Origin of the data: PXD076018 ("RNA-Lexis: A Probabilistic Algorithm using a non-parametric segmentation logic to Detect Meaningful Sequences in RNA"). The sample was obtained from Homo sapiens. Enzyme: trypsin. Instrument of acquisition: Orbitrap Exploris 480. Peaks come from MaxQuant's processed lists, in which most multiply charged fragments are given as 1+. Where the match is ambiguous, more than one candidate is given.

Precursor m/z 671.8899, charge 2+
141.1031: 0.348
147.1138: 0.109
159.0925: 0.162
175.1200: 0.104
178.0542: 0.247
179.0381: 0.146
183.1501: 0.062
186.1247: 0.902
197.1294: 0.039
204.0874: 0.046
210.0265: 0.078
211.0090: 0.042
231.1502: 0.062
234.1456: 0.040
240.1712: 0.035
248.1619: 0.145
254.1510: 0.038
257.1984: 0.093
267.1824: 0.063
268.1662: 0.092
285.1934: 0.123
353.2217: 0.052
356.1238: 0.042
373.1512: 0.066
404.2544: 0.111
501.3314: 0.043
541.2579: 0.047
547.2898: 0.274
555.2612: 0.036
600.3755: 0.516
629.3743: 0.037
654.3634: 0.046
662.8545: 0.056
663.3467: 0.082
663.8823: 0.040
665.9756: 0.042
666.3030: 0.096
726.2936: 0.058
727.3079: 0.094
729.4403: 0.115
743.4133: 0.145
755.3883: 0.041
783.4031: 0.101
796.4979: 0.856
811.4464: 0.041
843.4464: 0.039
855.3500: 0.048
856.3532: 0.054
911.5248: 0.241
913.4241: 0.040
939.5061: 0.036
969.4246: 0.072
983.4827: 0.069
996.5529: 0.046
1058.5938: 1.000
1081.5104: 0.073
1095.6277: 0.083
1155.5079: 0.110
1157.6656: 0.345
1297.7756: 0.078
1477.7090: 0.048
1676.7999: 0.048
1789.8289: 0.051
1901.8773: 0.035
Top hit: K(+57.02)VFDPVPVGVTK [60%]; alternatively (+57.02)-KVFDPVPVGVTK [25%]
These differ only in where the modification sits.
Observed mass: 1341.765 Da
Identified fragments (first sequence):
141.1031: 0.348 [n/a]
147.1138: 0.109 [y1]
159.0925: 0.162 [n/a]
175.1200: 0.104 [n/a]
178.0542: 0.247 [n/a]
179.0381: 0.146 [n/a]
183.1501: 0.062 [n/a]
186.1247: 0.902 [n/a]
197.1294: 0.039 [internal PV]
204.0874: 0.046 [n/a]
210.0265: 0.078 [n/a]
211.0090: 0.042 [n/a]
231.1502: 0.062 [n/a]
234.1456: 0.040 [n/a]
240.1712: 0.035 [n/a]
248.1619: 0.145 [y2]
254.1510: 0.038 [internal PVG]
257.1984: 0.093 [a2]
267.1824: 0.063 [b2-H2O]
268.1662: 0.092 [b2-NH3]
285.1934: 0.123 [b2]
353.2217: 0.052 [internal VPVG]
356.1238: 0.042 [n/a]
373.1512: 0.066 [n/a]
404.2544: 0.111 [y4]
501.3314: 0.043 [n/a]
541.2579: 0.047 [n/a]
547.2898: 0.274 [b4]
555.2612: 0.036 [n/a]
600.3755: 0.516 [y6]
629.3743: 0.037 [n/a]
654.3634: 0.046 [n/a]
662.8545: 0.056 [n/a]
663.3467: 0.082 [n/a]
663.8823: 0.040 [n/a]
665.9756: 0.042 [n/a]
666.3030: 0.096 [n/a]
726.2936: 0.058 [n/a]
727.3079: 0.094 [n/a]
729.4403: 0.115 [n/a]
743.4133: 0.145 [b6]
755.3883: 0.041 [n/a]
783.4031: 0.101 [n/a]
796.4979: 0.856 [y8]
811.4464: 0.041 [n/a]
843.4464: 0.039 [n/a]
855.3500: 0.048 [n/a]
856.3532: 0.054 [n/a]
911.5248: 0.241 [y9]
913.4241: 0.040 [n/a]
939.5061: 0.036 [n/a]
969.4246: 0.072 [n/a]
983.4827: 0.069 [n/a]
996.5529: 0.046 [b9]
1058.5938: 1.000 [y10]
1081.5104: 0.073 [n/a]
1095.6277: 0.083 [b10]
1155.5079: 0.110 [n/a]
1157.6656: 0.345 [y11]
1297.7756: 0.078 [n/a]
1477.7090: 0.048 [n/a]
1676.7999: 0.048 [n/a]
1789.8289: 0.051 [n/a]
1901.8773: 0.035 [n/a]